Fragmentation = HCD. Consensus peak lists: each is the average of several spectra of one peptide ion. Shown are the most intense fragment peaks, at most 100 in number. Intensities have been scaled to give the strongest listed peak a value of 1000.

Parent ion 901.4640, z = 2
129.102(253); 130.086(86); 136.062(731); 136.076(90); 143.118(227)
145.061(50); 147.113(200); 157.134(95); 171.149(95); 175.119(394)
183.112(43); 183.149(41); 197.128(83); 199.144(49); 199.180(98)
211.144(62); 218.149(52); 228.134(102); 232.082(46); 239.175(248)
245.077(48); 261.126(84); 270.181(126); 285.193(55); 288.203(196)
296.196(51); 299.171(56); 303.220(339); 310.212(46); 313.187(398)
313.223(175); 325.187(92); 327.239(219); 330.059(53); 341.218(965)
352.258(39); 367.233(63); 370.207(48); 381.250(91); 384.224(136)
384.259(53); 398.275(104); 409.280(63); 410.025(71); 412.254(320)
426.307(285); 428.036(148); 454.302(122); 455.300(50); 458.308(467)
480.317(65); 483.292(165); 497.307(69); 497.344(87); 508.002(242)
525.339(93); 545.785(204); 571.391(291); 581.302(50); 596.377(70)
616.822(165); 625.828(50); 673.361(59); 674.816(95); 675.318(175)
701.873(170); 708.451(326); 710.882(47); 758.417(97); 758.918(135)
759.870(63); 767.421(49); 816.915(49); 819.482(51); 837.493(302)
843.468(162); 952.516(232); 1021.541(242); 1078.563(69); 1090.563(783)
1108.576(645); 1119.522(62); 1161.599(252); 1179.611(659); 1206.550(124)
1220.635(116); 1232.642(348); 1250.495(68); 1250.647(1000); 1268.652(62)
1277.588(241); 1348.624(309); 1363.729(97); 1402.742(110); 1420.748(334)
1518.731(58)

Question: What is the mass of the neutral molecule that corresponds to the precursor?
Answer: Neutral mass: 1800.913 Da; formula: (m/z − 1.00728) × 2.

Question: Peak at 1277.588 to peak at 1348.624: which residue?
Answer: The residue matching the gap of 71.036 is alanine (A), residue mass 71.037.

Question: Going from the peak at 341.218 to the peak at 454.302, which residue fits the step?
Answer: Gap: 113.084 | Match: leucine or isoleucine (L/I) | Residue mass: 113.084

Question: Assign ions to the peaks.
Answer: 175.119 y1 +R, 288.203 y2 +L, 458.308 y4 +GL, 571.391 y5 +L, 708.451 y6 +H, 837.493 y7 +E, 952.516 y8 +D, 1119.522 y9 +S(ph), 1206.550 y10 +S, 1277.588 y11 +A, 1348.624 y12 +A, 674.816 y12 2+, 1518.731 y14 +GI, 759.870 y14 2+, 341.218 b4, 454.302 b5 +I, 525.339 b6 +A, 596.377 b7 +A, 384.259 y3-NH3, 819.482 y7-H2O, 1021.541 y9-H3PO4, 1108.576 y10-H3PO4, 1179.611 y11-H3PO4, 1250.647 y12-H3PO4, 625.828 y12-H3PO4 2+, 1363.729 y13-H3PO4, 1420.748 y14-H3PO4, 710.882 y14-H3PO4 2+, 767.421 y15-H3PO4 2+, 143.118 a2, 313.223 a4, 426.307 a5, 497.344 a6, 245.077 int DE, 313.187 int GIAA, 455.300 b5 iso1

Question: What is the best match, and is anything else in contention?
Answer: VAIGIAASS(ph)DEHLGLLR
Match probability: 98%

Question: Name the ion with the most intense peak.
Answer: Assignment for m/z 1250.647: y12-H3PO4, i.e. the last 12 residues (AASSDEHLGLLR), charge 1+ after loss of phosphoric acid.

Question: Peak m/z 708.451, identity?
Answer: Ion y6 is the peak at m/z 708.451: the last 6 residues (HLGLLR), charge 1+.

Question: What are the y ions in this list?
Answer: y1, y2, y4, y5, y6, y7, y8, y9, y10, y11, y12 and y14.